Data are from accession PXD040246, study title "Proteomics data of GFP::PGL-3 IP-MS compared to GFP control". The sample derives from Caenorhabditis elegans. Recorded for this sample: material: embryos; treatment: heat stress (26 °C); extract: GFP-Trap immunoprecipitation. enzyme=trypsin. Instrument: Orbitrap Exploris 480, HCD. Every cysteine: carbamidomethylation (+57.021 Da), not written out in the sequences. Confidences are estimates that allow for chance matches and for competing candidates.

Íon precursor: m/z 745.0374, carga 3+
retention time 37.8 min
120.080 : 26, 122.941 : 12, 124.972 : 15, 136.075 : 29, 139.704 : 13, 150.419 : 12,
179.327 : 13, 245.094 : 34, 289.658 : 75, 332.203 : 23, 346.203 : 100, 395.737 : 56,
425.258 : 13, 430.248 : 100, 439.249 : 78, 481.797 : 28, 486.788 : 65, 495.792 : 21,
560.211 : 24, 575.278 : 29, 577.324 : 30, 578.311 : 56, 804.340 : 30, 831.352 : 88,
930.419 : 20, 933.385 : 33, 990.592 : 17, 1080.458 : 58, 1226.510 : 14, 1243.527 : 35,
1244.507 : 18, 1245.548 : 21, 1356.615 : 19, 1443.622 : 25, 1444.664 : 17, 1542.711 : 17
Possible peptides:
- RLGNHLVSLYFENDGNQEK 0.99
Mods: none; Chemical formula: C97H149N29O32; Theoretical neutral mass: 2232.0923 Da; Mass error: -0.9 ppm; Share of listed intensity explained: 72%; Bonds covered: 9 of 18; Organism: Caenorhabditis elegans
Explained peaks: 120.080 = immonium F, 136.075 = immonium Y, 289.658 = b5^2, 346.203 = b6^2, 395.737 = b7^2, 430.248 = b8-18^2, 439.249 = b8^2, 486.788 = b9-18^2, 495.792 = b9^2, 575.278 = y5, 577.324 = b10^2, 578.311 = b5, 804.340 = y7, 933.385 = y8, 990.592 = b9, 1080.458 = y9, 1226.510 = y10-17, 1243.527 = y10, 1356.615 = y11, 1443.622 = y12, 1542.711 = y13